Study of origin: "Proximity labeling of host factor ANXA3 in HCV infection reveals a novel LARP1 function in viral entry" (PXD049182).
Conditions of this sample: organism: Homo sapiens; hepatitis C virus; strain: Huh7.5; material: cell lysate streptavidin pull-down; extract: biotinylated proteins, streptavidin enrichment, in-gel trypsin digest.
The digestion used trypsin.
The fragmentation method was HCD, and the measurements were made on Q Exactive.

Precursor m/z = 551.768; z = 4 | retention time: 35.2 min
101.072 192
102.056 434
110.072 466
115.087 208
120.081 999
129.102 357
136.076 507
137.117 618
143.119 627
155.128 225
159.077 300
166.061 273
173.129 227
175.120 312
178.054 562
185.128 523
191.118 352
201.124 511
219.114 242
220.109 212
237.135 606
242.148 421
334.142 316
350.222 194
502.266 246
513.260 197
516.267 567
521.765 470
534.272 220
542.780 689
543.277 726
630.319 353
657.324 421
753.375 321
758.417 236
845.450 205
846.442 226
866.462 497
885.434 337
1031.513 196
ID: AATGEEVSAEDLGGADLHC(cam)R(+10)K(+8) (toss-up)
Neutral mass: 2203.043 Da
Ions assigned: {"immonium E": 102.056, "immonium H": 110.072, "a2+": 115.087, "y1-H2O+": 137.117, "y1+": 155.128, "y9++": 516.267, "y11++": 630.319, "y6+": 846.442, "y9+": 1031.513}